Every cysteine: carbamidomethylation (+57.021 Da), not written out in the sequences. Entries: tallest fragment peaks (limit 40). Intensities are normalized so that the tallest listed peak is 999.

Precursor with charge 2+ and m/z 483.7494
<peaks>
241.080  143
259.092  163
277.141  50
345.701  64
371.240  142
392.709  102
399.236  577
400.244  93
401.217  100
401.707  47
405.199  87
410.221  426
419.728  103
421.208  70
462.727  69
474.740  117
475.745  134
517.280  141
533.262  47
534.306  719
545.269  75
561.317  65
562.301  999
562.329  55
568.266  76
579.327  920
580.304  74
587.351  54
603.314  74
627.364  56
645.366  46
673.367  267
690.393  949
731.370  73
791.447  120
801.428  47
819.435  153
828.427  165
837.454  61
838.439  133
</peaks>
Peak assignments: none
Ranked matches: not identified

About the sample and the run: Species sampled: Adineta vaga. Sample conditions: material: whole animal soluble protein extract. The sample was digested using trypsin. Spectra were acquired on timsTOF Pro.